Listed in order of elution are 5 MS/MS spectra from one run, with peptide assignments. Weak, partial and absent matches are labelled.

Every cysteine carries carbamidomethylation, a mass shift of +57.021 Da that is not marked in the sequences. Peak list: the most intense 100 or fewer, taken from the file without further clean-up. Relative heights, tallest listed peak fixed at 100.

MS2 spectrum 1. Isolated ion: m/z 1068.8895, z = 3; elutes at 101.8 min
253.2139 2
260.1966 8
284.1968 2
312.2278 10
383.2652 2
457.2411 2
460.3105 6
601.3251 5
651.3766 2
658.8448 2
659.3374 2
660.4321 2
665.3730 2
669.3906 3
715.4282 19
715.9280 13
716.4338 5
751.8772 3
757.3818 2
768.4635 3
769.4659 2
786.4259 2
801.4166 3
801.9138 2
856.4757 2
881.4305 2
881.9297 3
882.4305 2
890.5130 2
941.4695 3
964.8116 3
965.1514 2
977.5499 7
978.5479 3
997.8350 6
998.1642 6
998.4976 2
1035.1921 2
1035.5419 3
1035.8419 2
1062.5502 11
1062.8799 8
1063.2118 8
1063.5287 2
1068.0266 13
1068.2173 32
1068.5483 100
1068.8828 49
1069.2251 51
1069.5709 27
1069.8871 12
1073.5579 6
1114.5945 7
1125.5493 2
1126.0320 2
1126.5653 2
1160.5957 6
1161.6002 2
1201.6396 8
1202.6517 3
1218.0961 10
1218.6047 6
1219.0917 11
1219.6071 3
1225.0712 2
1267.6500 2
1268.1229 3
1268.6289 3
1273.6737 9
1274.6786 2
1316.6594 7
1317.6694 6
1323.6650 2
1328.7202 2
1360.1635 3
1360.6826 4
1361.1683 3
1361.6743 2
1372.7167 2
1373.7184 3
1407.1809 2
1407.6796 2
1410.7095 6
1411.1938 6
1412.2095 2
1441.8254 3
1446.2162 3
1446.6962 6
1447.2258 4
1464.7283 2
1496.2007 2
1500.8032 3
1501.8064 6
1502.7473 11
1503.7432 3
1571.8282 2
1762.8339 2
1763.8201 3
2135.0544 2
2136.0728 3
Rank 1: VLVATGQVGKDPYICVWDSHSTETVSILK via the M+2 peak
Conf.: 0.99
Explained intensity: 64%; Neutral mass: 3203.647 Da (M+2 peak)
Ion assignments:
y2 260.1966
int. LVA 284.1968
b3 312.2278
b4 383.2652
y4 460.3105
y11^2 601.3251
b7-H2O 651.3766
y12^2 658.8448
y6 660.4321
b7 669.3906
y13^2 751.8772
b8 768.4635
b8 M+1 769.4659
b15^2 801.4166
b15^2 M+1 801.9138
y15^2 881.4305
y15^2 M+1 881.9297
y15^2 M+2 882.4305
y8 890.5130
y9 977.5499
y9 M+1 978.5479
y28^3 1035.1921
precursor-NH3^3 1062.5502
precursor-NH3^3 M+1 1062.8799
precursor-NH3^3 M+2 1063.2118
precursor^3 1068.2173
precursor^3 M+1 1068.5483
precursor^3 M+2 1068.8828
precursor^3 M+3 1069.2251
y10 1114.5945
y19^2 1125.5493
y11 1201.6396
y11 M+1 1202.6517
y21^2 1218.0961
y21^2 M+1 1218.6047
y22^2 1267.6500
y12 1316.6594
y12 M+1 1317.6694
b13 1328.7202
y24^2 1360.1635
b26-NH3^2 1407.1809
b26-NH3^2 M+1 1407.6796
y25^2 1410.7095
b14 1441.8254
y26^2 1446.2162
y13 1502.7473
y13 M+1 1503.7432
y18 2135.0544
y18 M+1 2136.0728

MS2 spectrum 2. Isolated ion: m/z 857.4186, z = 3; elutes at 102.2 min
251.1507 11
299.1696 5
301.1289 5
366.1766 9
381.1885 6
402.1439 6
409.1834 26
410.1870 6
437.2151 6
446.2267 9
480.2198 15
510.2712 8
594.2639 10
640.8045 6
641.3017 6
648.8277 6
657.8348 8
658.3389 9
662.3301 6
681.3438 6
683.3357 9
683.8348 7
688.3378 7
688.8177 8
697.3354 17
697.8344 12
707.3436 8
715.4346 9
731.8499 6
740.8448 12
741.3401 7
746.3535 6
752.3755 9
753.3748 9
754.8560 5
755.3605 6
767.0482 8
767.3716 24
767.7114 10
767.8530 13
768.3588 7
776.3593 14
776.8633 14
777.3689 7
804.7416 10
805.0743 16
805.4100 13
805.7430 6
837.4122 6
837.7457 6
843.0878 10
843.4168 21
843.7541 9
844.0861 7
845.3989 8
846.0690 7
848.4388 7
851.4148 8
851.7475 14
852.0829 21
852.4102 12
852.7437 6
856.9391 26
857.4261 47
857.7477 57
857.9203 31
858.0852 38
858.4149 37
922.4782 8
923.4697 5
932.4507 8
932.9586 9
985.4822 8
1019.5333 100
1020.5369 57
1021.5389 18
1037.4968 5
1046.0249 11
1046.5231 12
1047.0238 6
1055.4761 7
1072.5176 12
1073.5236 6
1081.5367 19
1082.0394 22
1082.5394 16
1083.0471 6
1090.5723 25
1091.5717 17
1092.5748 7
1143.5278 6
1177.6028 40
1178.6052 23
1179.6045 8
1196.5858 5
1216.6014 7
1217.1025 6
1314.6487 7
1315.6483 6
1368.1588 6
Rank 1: (+43.01)-DLHANIKEEYHSAPGLAMLFDR
Conf.: 0.75
Neutral mass: 2569.234 Da
Ion assignments:
int. LH 251.1507
int. ANI 299.1696
int. YH 301.1289
a3 381.1885
b3 409.1834
b3 M+1 410.1870
y3 437.2151
b4 480.2198
y9^2 510.2712
b5 594.2639
y12-H2O^2 648.8277
y12^2 657.8348
y12^2 M+1 658.3389
y5 681.3438
b11-NH3^2 688.8177
b11^2 697.3354
b11^2 M+1 697.8344
b6 707.3436
b12-H2O^2 731.8499
b12^2 740.8448
b12^2 M+1 741.3401
y6 752.3755
y6 M+1 753.3748
y20^3 767.0482
b13-NH3^2 767.8530
b13-NH3^2 M+1 768.3588
b13^2 776.3593
b13^2 M+1 776.8633
b13^2 M+2 777.3689
y21^3 804.7416
y21^3 M+1 805.0743
y21^3 M+2 805.4100
y21^3 M+3 805.7430
y7-NH3 848.4388
precursor-H2O^3 851.4148
precursor-NH3^3 851.7475
precursor-NH3^3 M+1 852.0829
precursor-NH3^3 M+2 852.4102
precursor-NH3^3 M+3 852.7437
y8 922.4782
y16^2 932.4507
y16^2 M+1 932.9586
y9 1019.5333
y9 M+1 1020.5369
y9 M+2 1021.5389
y18-NH3^2 1037.4968
y18^2 1046.0249
y18^2 M+1 1046.5231
y18^2 M+2 1047.0238
y19-H2O^2 1072.5176
y19^2 1081.5367
y19^2 M+1 1082.0394
y19^2 M+2 1082.5394
y19^2 M+3 1083.0471
y10 1090.5723
y10 M+1 1091.5717
y10 M+2 1092.5748
y11 1177.6028
y11 M+1 1178.6052
y11 M+2 1179.6045
y12 1314.6487
y12 M+1 1315.6483

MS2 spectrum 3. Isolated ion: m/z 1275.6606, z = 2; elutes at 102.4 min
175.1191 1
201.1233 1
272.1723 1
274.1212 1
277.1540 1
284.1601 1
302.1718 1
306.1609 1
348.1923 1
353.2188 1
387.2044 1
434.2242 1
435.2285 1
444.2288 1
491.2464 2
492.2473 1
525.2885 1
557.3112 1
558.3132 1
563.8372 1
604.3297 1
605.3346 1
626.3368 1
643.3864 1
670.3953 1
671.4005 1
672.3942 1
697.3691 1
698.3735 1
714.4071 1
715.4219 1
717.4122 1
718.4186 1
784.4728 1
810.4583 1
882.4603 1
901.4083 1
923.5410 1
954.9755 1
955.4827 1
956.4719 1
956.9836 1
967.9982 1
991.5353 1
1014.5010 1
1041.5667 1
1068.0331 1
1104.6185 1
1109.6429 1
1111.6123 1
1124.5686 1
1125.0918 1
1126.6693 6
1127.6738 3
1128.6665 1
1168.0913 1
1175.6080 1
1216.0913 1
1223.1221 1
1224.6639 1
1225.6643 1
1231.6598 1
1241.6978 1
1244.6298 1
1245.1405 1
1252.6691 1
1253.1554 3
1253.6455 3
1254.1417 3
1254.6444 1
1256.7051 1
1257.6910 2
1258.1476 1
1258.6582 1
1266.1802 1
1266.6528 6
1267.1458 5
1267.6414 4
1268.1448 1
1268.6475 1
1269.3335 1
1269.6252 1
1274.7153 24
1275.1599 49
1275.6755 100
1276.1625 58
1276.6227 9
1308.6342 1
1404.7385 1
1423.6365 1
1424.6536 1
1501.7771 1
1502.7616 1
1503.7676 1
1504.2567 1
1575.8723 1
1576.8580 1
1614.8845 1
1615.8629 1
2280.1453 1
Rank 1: TVTLSNGNMLNYDSVLIATGGRPR via the M+1 peak
Conf.: 0.99
Explained intensity: 27%; Neutral mass: 2549.307 Da (M+1 peak)
Ion assignments:
y1 175.1191
b2 201.1233
y2 272.1723
b3-H2O 284.1601
b3 302.1718
y5-NH3 525.2885
y6-NH3 626.3368
y7-NH3 697.3691
y7-NH3 M+1 698.3735
y7 714.4071
y8-NH3 810.4583
b9-NH3 901.4083
y9-NH3 923.5410
b10-NH3 1014.5010
y20^2 1068.0331
y11-NH3 1109.6429
y21^2 1124.5686
y11 1126.6693
y11 M+1 1127.6738
y12-NH3 1224.6639
y12-NH3 M+1 1225.6643
y12 1241.6978
precursor-H2O^2 1266.1802
precursor-NH3^2 1266.6528
precursor-NH3^2 M+1 1267.1458
precursor-NH3^2 M+2 1267.6414
precursor-NH3^2 M+3 1268.1448
precursor^2 1275.1599
b12 1308.6342
y13 1404.7385
b13 1423.6365
y14-NH3 1501.7771
y15-NH3 1614.8845

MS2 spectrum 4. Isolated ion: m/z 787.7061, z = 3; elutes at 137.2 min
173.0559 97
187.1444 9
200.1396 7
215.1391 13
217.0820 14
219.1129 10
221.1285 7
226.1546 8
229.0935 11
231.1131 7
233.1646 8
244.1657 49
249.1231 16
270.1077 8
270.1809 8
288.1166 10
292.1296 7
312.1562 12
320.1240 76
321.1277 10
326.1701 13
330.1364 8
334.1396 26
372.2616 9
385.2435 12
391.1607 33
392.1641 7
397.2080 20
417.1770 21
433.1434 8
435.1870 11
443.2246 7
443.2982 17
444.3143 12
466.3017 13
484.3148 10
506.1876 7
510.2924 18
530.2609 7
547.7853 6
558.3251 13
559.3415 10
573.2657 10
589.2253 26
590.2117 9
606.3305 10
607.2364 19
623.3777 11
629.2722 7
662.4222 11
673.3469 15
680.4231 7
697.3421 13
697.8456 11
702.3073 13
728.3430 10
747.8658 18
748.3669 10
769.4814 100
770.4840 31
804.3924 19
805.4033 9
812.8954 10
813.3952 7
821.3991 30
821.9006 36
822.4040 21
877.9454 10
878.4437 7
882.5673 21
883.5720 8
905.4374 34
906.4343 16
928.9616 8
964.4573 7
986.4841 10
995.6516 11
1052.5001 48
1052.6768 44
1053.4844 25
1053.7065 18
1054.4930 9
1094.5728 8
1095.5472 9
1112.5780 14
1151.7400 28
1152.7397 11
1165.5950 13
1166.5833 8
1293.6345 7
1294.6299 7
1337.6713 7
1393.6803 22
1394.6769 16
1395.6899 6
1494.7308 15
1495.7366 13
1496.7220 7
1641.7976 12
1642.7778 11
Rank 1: (+43.01)-EFADTIFTGGNIFTMDDAKPK
Conf.: 0.90
Explained intensity: 58%; Neutral mass: 2360.096 Da
Ion assignments:
b1 173.0559
int. TI-CO 187.1444
int. AK 200.1396
int. TI 215.1391
int. DT 217.0820
int. FA 219.1129
int. FT-CO 221.1285
y2-H2O 226.1546
int. GGN 229.0935
int. FT-H2O 231.1131
y2 244.1657
int. FT 249.1231
int. ADT-H2O 270.1077
int. ADT 288.1166
a2 292.1296
b2 320.1240
b2 M+1 321.1277
int. FAD 334.1396
y3 372.2616
b3 391.1607
b3 M+1 392.1641
int. FADT 435.1870
y4 443.2982
b4 506.1876
y5 558.3251
b5-H2O 589.2253
b5 607.2364
y6 673.3469
y13^2 697.3421
y13^2 M+1 697.8456
b6-H2O 702.3073
y14^2 747.8658
y14^2 M+1 748.3669
y7 804.3924
y15-NH3^2 812.8954
y15-NH3^2 M+1 813.3952
y15^2 821.3991
y15^2 M+1 821.9006
y15^2 M+2 822.4040
y16^2 877.9454
y16^2 M+1 878.4437
y8 905.4374
y8 M+1 906.4343
y9 1052.5001
y10 1165.5950
y13 1393.6803
y13 M+1 1394.6769
y13 M+2 1395.6899
y14 1494.7308
y14 M+1 1495.7366
y15 1641.7976

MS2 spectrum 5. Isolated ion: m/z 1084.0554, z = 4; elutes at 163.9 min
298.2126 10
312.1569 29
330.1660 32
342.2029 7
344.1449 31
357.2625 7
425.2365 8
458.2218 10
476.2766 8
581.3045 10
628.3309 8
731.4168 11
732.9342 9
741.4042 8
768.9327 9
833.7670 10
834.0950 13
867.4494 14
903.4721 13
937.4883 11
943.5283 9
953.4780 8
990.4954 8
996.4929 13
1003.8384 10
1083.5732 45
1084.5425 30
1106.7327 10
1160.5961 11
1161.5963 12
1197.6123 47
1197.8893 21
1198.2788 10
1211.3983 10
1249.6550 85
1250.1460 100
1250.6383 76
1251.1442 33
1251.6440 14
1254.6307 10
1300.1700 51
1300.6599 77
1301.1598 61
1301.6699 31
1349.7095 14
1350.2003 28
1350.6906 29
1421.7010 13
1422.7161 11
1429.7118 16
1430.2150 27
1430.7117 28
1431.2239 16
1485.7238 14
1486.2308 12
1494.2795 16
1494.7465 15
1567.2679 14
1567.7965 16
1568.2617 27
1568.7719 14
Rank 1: LDTLQGLLDDIFQCVTPSAFSHSLLVNNAGSLGDLSRPMK via the M+3 peak
Conf.: 0.90
Explained intensity: 56%; Neutral mass: 4332.192 Da (M+3 peak)
Ion assignments:
b3-H2O 312.1569
b3 330.1660
int. LLD 342.2029
int. LDD 344.1449
b4-H2O 425.2365
int. DTLQ 458.2218
b6 628.3309
y6 731.4168
b7 741.4042
y8 903.4721
y27^3 953.4780
y11 1160.5961
y11 M+1 1161.5963
b11 1197.6123
y24^2 1249.6550
y24^2 M+1 1250.1460
y24^2 M+2 1250.6383
y24^2 M+3 1251.1442
y25^2 1300.1700
y26^2 1349.7095
y26^2 M+1 1350.2003
y26^2 M+2 1350.6906
y27^2 1429.7118
y27^2 M+1 1430.2150
y27^2 M+2 1430.7117
y27^2 M+3 1431.2239
y29^2 1567.2679

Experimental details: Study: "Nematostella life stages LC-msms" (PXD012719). This sample is of Nematostella vectensis origin. The peptides result from digestion with trypsin. Note that the data were acquired on Q Exactive with HCD fragmentation.